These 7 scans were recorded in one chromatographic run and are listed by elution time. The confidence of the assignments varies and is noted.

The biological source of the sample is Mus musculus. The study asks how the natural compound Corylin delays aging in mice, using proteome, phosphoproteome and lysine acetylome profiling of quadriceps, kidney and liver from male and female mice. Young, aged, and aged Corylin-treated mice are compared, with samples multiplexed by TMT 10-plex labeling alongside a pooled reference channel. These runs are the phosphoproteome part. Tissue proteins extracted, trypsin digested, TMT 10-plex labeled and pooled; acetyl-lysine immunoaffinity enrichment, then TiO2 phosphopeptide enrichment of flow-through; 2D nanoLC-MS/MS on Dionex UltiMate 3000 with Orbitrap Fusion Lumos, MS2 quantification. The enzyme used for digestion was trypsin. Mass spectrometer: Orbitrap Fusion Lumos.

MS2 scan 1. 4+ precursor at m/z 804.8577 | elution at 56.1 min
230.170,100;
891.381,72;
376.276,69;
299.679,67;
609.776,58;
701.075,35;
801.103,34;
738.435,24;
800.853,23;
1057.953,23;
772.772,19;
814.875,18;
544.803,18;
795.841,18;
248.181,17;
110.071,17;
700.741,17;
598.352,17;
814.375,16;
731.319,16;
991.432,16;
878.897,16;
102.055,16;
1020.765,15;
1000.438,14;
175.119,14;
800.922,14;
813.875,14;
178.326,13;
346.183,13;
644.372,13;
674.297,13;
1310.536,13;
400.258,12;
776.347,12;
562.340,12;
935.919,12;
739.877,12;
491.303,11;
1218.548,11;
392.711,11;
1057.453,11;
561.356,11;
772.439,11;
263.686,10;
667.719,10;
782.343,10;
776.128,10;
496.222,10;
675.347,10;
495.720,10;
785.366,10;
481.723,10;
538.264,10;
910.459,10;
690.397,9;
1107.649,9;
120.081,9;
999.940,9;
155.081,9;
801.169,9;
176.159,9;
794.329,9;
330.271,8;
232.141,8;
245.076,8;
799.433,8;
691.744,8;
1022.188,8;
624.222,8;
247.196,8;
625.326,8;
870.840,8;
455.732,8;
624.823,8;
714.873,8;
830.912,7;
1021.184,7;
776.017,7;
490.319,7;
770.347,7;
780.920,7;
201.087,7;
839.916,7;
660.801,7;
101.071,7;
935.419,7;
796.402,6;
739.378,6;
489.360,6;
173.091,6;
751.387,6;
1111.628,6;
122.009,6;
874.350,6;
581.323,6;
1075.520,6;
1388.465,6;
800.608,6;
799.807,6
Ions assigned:
* 175.12 = y1
* 232.14 = y2
* 346.18 = y3
* 624.22 = y5
* 794.33 = y7
* 891.38 = y8
* 624.82 = y9^2
* 675.35 = y10^2
* 739.38 = y11^2
* 813.88 = y12^2
* 935.42 = y14^2
* 999.94 = y15^2
* 1057.45 = y16^2
* 598.35 = b3
* 299.68 = b3^2
* 392.71 = b5^2
* 495.72 = b7^2
* 1218.55 = b9
* 609.78 = b9^2
* 674.30 = b10^2
* 731.32 = b11^2
* 795.84 = b12^2
* 776.02 = b16^3
* 874.35 = y8-17
* 991.43 = y15-17^2
* 581.32 = b3-17
* 800.61 = precursor-17^4
* 101.07 = immonium Q
* 102.06 = immonium E
* 230.17 = cleaved tag
* 496.22 = b7^2 iso1
* 625.33 = y9^2 iso1
* 776.35 = b16^3 iso1
* 814.38 = y12^2 iso1
* 814.88 = y12^2 iso2
* 935.92 = y14^2 iso1
* 1000.44 = y15^2 iso1
* 1057.95 = y16^2 iso1
Assignment: [TMT6plex]-RPDGEGC[Methylthio]IDENEC[Methylthio]QTK[TMT6plex]PGIC[Methylthio]ENGR
Reliability: firm, 99%
Could also be: none

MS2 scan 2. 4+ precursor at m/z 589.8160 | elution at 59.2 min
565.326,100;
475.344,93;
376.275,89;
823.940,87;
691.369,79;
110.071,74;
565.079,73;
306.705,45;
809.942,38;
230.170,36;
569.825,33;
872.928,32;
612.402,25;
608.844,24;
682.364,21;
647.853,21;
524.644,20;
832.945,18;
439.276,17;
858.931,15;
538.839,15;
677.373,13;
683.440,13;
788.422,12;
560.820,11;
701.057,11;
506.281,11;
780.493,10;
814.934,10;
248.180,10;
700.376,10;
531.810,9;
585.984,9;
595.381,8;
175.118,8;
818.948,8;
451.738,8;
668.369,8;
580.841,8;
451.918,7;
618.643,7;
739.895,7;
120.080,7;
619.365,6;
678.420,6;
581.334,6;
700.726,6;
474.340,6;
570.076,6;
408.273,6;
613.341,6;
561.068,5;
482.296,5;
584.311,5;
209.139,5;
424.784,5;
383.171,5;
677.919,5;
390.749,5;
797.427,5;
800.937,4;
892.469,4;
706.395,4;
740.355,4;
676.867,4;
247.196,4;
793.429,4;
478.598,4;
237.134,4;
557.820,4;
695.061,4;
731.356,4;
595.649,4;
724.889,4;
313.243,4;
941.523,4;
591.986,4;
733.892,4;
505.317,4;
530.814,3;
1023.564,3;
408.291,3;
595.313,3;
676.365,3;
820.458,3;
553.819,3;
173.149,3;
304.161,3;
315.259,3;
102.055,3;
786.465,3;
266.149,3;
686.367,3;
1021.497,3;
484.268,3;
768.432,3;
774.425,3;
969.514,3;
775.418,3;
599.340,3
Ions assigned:
* 376.28 = y1
* 475.34 = y2
* 612.40 = y3
* 306.71 = y3^2
* 683.44 = y4
* 780.49 = y5
* 390.75 = y5^2
* 439.28 = y6^2
* 506.28 = b2
* 619.37 = b3
* 706.40 = b4
* 793.43 = b5
* 531.81 = b7^2
* 613.34 = b8^2
* 740.36 = b10^2
* 872.93 = b13^2
* 595.38 = y3-17
* 820.46 = y13-98^2
* 941.52 = y15-98^2
* 775.42 = b5-18
* 647.85 = b9-98^2
* 691.37 = b10-98^2
* 731.36 = b10-18^2
* 739.90 = b11-98^2
* 788.42 = b12-98^2
* 823.94 = b13-98^2
* 892.47 = b14-98^2
* 565.33 = precursor-98^4
* 209.14 = int. HV-28
* 237.13 = int. HV
* 266.15 = int. PPA
* 102.06 = immonium E
* 110.07 = immonium H
* 120.08 = immonium F
* 230.17 = cleaved tag
Assignment: [TMT6plex]-FELSSLRYS[Phospho]SPPAHVK[TMT6plex]
Reliability: fair, 80%
Could also be: [TMT6plex]-FELSSLRYSS[Phospho]PPAHVK[TMT6plex] - speculative, 20%

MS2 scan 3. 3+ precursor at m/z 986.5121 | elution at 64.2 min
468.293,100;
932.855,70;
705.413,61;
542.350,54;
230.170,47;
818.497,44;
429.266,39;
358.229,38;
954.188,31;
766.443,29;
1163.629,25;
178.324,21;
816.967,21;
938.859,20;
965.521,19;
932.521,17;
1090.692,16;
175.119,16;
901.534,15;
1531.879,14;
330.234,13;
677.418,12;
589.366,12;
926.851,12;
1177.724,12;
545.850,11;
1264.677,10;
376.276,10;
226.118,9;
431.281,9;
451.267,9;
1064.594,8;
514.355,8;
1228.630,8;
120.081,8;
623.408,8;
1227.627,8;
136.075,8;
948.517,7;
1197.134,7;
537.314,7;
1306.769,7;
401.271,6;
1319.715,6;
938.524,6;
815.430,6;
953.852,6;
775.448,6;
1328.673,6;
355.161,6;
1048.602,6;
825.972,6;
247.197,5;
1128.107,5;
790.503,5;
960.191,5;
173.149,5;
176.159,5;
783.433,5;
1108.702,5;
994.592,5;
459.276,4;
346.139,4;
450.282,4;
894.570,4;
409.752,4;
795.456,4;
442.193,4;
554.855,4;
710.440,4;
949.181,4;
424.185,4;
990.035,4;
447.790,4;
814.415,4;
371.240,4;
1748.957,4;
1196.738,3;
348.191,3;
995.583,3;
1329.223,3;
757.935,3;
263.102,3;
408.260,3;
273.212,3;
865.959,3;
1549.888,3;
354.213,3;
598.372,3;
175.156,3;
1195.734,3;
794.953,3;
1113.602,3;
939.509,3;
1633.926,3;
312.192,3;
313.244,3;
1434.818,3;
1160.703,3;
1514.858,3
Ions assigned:
* 175.12 = y1
* 371.24 = y3
* 468.29 = y4
* 815.43 = y12^2
* 865.96 = y13^2
* 358.23 = b1
* 429.27 = b2
* 542.35 = b3
* 705.41 = b4
* 818.50 = b5
* 1227.63 = b8
* 1328.67 = b9
* 354.21 = y3-17
* 450.28 = y4-18
* 451.27 = y4-17
* 537.31 = y5-98
* 894.57 = y6-98
* 447.79 = y6-98^2
* 1090.69 = y8-98
* 545.85 = y8-98^2
* 1177.72 = y9-98
* 589.37 = y9-98^2
* 1306.77 = y10-98
* 1434.82 = y11-98
* 1531.88 = y12-98
* 766.44 = y12-98^2
* 816.97 = y13-98^2
* 901.53 = b6-64
* 1048.60 = b7-64
* 1163.63 = b8-64
* 1264.68 = b9-64
* 330.23 = a1
* 401.27 = a2
* 514.36 = a3
* 677.42 = a4
* 790.50 = a5
* 953.85 = precursor-98^3
* 226.12 = int. PQ
* 263.10 = int. FD
* 348.19 = int. ALY
* 355.16 = int. PQE
* 442.19 = int. DTPQ
* 120.08 = immonium F
* 136.08 = immonium Y
* 230.17 = cleaved tag
* 1228.63 = b8 iso1
Assignment: [TMT6plex]-QALYLM[Oxidation]FDTPQESPVK[TMT6plex]S[Phospho]PPVR
Reliability: firm, 99%
Could also be: none

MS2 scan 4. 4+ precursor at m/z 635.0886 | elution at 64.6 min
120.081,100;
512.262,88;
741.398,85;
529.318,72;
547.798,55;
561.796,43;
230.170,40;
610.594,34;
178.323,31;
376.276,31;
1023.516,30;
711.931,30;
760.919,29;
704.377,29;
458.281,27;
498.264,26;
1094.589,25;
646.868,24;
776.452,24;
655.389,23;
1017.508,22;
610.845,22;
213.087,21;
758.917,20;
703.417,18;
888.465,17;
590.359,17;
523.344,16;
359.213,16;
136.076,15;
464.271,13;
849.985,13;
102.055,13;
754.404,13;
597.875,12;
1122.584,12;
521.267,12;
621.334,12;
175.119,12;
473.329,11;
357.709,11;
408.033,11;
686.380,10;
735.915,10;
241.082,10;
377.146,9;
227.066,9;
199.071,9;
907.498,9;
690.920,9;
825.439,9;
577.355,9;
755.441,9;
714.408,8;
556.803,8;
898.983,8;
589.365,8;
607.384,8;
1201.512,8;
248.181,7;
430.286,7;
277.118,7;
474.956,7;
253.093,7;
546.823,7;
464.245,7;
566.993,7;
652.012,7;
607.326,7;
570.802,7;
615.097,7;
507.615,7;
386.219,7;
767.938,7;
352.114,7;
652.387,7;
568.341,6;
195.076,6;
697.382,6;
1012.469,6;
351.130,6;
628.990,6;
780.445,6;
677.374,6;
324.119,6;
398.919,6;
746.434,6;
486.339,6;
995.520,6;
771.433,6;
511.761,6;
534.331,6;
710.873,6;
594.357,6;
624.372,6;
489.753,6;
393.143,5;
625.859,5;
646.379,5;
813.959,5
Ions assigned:
* 175.12 = y1
* 486.34 = y4
* 546.82 = y8^2
* 646.87 = y10^2
* 704.38 = y11^2
* 760.92 = y12^2
* 507.62 = y12^3
* 825.44 = y13^2
* 898.98 = y14^2
* 359.21 = b1
* 458.28 = b2
* 529.32 = b3
* 741.40 = b5
* 888.47 = b6
* 1017.51 = b7
* 597.88 = y10-98^2
* 655.39 = y11-98^2
* 711.93 = y12-98^2
* 776.45 = y13-98^2
* 849.99 = y14-98^2
* 907.50 = y15-98^2
* 430.29 = a2
* 610.59 = precursor-98^4
* 102.06 = immonium E
* 120.08 = immonium F
* 230.17 = cleaved tag
* 610.85 = precursor-98^4 iso1
Assignment: [TMT6plex]-EVAPDFELDAELRRT[Phospho]LVVR
Reliability: firm, 99%
Could also be: none

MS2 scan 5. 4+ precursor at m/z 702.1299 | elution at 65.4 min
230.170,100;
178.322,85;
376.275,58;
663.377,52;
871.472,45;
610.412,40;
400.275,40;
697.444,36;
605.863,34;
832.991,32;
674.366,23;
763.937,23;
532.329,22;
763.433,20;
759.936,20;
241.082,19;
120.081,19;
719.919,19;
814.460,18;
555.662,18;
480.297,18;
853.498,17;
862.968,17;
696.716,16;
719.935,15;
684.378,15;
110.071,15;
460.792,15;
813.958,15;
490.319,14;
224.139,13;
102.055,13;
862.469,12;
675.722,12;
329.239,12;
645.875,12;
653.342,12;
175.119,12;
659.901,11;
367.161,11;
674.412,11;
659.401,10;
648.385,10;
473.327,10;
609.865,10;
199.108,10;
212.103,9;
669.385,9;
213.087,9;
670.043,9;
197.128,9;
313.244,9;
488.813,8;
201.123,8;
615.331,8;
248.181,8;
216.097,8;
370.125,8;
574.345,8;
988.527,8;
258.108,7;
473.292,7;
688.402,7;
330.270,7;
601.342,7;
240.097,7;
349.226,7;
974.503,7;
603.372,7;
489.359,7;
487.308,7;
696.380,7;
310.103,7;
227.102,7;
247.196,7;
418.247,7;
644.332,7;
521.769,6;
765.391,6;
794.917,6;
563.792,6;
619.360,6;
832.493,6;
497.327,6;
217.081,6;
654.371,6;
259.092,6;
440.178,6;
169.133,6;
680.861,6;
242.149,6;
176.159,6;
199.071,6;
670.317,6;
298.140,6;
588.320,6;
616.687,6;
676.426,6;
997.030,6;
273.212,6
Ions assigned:
* 376.28 = y1
* 490.32 = y2
* 619.36 = y3
* 488.81 = y4^2
* 532.33 = y5^2
* 605.86 = y6^2
* 663.38 = y7^2
* 719.92 = y8^2
* 763.43 = y9^2
* 813.96 = y10^2
* 871.47 = y11^2
* 329.24 = b1
* 400.28 = b2
* 497.33 = b3
* 610.41 = b4
* 697.44 = b5
* 473.29 = y2-17
* 480.30 = y4-17^2
* 654.37 = y7-18^2
* 862.47 = y11-18^2
* 853.50 = b7-98
* 102.06 = immonium E
* 120.08 = immonium F
* 230.17 = cleaved tag
* 763.94 = y9^2 iso1
* 814.46 = y10^2 iso1
* 862.97 = y11-18^2 iso1
Assignment: [TMT6plex]-VAPLSSS[Phospho]LDTSLDFSK[TMT6plex]ENK[TMT6plex]
Reliability: tentative, 55%
Could also be: [TMT6plex]-VAPLSS[Phospho]SLDTSLDFSK[TMT6plex]ENK[TMT6plex] - tentative, 40%

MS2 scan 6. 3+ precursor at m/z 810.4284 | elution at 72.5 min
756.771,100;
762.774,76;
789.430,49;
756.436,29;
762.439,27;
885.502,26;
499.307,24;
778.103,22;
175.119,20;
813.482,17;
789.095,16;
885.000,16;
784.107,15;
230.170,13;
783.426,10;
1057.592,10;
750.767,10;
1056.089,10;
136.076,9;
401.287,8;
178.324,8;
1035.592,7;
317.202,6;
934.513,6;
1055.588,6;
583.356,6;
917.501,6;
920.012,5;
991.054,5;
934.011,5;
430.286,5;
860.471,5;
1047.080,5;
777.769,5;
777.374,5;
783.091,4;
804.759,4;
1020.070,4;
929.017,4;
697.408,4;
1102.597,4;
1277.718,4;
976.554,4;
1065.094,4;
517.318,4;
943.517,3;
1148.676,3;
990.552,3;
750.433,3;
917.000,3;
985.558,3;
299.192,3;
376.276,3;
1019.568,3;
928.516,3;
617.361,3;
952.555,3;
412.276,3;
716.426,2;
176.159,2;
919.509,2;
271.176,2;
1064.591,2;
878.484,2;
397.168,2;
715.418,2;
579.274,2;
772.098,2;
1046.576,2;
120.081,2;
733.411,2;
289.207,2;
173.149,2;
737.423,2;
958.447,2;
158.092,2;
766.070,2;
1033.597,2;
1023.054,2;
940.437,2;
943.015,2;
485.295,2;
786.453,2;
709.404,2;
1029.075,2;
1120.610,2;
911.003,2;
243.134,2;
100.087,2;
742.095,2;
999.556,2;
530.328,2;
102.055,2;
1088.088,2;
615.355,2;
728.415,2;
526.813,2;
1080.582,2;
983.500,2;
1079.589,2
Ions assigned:
* 175.12 = y1
* 401.29 = y3
* 530.33 = y4
* 617.36 = y5
* 716.43 = y6
* 813.48 = y7
* 485.30 = y8^2
* 615.36 = y10^2
* 917.00 = y15^2
* 317.20 = b1
* 430.29 = b2
* 958.45 = b6
* 158.09 = y1-17
* 271.18 = y2-17
* 952.56 = y8-17
* 583.36 = y10-64^2
* 885.00 = y15-64^2
* 412.28 = b2-18
* 499.31 = b3-98
* 579.27 = b3-18
* 697.41 = b5-98
* 777.37 = b5-18
* 860.47 = b6-98
* 940.44 = b6-18
* 1102.60 = b8-98
* 289.21 = a1
* 777.77 = precursor-98^3
* 789.10 = precursor-64^3
* 804.76 = precursor-17^3
* 102.06 = immonium E
* 136.08 = immonium Y
* 230.17 = cleaved tag
* 885.50 = y15-64^2 iso1
* 917.50 = y15^2 iso1
Assignment: [TMT6plex]-SLS[Phospho]PTYIELM[Oxidation]RPVSELIR
Reliability: good, 95%
Could also be: none

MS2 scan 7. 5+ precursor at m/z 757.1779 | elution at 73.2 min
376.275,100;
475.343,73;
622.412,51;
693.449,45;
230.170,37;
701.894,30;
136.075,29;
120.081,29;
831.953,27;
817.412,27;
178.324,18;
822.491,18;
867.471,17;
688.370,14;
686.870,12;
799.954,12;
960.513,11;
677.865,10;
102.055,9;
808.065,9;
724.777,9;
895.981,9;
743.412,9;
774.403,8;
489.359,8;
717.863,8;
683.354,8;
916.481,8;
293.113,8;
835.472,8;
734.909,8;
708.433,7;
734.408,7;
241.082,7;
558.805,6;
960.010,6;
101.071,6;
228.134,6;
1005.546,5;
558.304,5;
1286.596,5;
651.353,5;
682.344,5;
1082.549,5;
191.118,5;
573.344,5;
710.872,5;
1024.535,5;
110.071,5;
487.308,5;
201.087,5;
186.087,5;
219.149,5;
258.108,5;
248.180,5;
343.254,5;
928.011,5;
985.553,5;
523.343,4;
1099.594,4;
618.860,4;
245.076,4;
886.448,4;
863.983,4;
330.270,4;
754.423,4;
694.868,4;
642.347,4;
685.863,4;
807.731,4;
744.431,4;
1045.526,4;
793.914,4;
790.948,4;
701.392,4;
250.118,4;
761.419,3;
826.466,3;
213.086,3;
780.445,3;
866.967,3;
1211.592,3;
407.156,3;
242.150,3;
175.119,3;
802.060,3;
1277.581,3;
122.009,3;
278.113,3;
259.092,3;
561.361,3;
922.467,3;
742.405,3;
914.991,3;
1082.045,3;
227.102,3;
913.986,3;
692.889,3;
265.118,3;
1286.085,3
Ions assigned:
* 376.28 = y1
* 475.34 = y2
* 622.41 = y3
* 693.45 = y4
* 822.49 = y5
* 985.55 = y6
* 1099.59 = y7
* 343.25 = b1
* 573.34 = b3
* 688.37 = b4
* 817.41 = b5
* 916.48 = b6
* 1045.53 = b7
* 701.89 = b8^2
* 831.95 = b10^2
* 867.47 = b11^2
* 895.98 = b12^2
* 960.01 = b13^2
* 1024.54 = b14^2
* 1082.05 = b15^2
* 692.89 = b8-18^2
* 186.09 = int. GQ
* 201.09 = int. EA
* 228.13 = int. IN
* 245.08 = int. ED
* 250.12 = int. NY-28
* 258.11 = int. QE
* 265.12 = int. YE-28
* 278.11 = int. NY
* 293.11 = int. YE
* 407.16 = int. NYE
* 487.31 = int. EK[TMT6plex]
* 101.07 = immonium Q
* 102.06 = immonium E
* 120.08 = immonium F
* 136.08 = immonium Y
* 230.17 = cleaved tag
* 960.51 = b13^2 iso1
* 1082.55 = b15^2 iso1
Assignment: [TMT6plex]-LTEDEVEK[TMT6plex]LM[Oxidation]AGQEDSNGC[Methylthio]INYEAFVK[TMT6plex]
Reliability: firm, 99%
Could also be: none